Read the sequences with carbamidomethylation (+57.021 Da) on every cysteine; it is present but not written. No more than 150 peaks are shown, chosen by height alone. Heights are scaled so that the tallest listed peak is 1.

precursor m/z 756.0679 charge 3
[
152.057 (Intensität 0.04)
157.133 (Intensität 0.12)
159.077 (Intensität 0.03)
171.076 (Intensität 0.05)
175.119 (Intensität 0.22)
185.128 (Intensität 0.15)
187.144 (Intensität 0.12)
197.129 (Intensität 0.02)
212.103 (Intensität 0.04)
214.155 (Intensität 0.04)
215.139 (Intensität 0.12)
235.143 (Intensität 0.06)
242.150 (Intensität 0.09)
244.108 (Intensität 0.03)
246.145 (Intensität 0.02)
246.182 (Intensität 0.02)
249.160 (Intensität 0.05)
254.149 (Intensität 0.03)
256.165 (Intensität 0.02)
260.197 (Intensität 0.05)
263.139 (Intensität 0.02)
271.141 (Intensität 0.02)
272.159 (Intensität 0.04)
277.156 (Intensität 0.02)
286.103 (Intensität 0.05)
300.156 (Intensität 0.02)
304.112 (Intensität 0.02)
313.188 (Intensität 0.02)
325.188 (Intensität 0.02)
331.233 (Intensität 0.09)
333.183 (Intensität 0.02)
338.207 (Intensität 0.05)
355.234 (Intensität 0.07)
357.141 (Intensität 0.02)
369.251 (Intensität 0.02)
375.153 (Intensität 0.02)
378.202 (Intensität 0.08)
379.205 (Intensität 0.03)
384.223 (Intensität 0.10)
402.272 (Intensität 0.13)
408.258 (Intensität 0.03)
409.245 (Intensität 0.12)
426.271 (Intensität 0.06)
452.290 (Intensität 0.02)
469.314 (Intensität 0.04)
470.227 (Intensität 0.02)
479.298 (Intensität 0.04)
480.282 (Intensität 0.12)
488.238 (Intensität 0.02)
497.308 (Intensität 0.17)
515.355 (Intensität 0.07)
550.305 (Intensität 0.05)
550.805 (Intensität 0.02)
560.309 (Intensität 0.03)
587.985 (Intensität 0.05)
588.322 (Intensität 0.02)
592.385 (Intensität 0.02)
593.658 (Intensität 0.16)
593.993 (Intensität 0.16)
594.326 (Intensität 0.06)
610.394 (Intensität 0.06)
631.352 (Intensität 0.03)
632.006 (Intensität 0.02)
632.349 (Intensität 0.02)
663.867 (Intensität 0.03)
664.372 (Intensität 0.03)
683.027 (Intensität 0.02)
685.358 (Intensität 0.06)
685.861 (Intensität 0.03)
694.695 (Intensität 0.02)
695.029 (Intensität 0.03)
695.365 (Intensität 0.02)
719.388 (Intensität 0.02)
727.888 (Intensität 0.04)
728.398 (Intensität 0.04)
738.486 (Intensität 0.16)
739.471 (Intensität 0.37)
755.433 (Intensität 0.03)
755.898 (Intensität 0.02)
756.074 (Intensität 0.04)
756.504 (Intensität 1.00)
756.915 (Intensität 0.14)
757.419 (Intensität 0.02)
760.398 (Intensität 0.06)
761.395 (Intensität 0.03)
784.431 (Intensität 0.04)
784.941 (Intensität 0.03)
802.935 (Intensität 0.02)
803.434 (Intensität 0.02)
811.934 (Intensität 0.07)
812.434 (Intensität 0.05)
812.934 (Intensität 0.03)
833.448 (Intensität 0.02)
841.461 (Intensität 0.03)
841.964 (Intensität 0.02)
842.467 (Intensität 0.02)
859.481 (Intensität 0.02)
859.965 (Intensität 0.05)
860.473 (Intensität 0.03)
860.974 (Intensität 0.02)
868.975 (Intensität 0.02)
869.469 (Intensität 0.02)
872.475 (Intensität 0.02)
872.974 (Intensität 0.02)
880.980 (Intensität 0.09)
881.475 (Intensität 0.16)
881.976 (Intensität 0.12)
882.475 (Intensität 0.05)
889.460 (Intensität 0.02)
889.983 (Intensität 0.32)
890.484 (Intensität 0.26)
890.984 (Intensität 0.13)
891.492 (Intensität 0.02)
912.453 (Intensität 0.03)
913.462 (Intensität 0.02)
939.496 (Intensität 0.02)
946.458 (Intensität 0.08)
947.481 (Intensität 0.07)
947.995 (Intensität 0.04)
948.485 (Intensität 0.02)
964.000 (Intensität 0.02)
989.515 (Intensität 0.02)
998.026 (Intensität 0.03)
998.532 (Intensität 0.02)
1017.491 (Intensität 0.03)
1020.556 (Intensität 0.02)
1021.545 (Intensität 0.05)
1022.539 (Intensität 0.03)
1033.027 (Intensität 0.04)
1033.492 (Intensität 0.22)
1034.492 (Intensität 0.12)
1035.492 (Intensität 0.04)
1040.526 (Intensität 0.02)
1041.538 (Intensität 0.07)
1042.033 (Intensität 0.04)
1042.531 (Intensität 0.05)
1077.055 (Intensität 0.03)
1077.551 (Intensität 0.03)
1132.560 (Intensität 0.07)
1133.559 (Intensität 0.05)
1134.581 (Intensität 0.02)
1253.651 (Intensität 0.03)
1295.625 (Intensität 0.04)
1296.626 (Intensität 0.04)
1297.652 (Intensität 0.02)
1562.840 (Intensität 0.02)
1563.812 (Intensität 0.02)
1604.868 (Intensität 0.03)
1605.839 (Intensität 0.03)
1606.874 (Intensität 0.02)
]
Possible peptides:
  LASTDPNLQNIPVRTEEGRR, near certain
Modifications: none
Formula: C94H160N32O33
Mass error: -0.3 ppm
Share of listed intensity explained: 29%
Backbone bonds with an ion: 11 of 19
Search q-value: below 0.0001
Measured neutral mass: 2265.182 Da
Order not shown by the fragments: N10-I11, P12-R19
Marked peaks: 175.119 is y1; 550.305 is y9(2+); 663.867 is y11(2+); 727.888 is y12(2+); 784.431 is y13(2+); 841.461 is y14(2+); 889.983 is y15(2+); 947.481 is y16(2+); 998.026 is y17(2+); 1041.538 is y18(2+); 694.695 is y18(3+); 1077.055 is y19(2+); 185.128 is b2; 272.159 is b3; 488.238 is b5; 719.388 is y12-NH3(2+); 880.980 is y15-H2O(2+); 881.475 is y15-NH3(2+); 989.515 is y17-NH3(2+); 1033.027 is y18-NH3(2+); 254.149 is b3-H2O; 470.227 is b5-H2O; 157.133 is a2; 286.103 is STD-H2O internal; 304.112 is STD internal; 325.188 is PNL internal; 375.153 is ASTD internal; 550.805 is y9(2+) isotope; 664.372 is y11(2+) isotope; 695.029 is y18(3+) isotope; 695.365 is y18(3+) 2nd isotope; 841.964 is y14(2+) isotope; 842.467 is y14(2+) 2nd isotope; 881.976 is y15-NH3(2+) isotope; 882.475 is y15-NH3(2+) 2nd isotope; 890.484 is y15(2+) isotope; 890.984 is y15(2+) 2nd isotope; 891.492 is y15(2+) 3rd isotope; 998.532 is y17(2+) isotope; 1042.033 is y18(2+) isotope; 1042.531 is y18(2+) 2nd isotope; 1077.551 is y19(2+) isotope

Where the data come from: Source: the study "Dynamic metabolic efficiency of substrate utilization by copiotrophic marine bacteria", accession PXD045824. The study covers Alteromonas macleodii and Ruegeria pomeroyi DSS-3. Sample conditions: strain: DSS-3; material: cells; medium: glucose + acetate. Proteins were cut into peptides with trypsin. Source instrument: Orbitrap Fusion.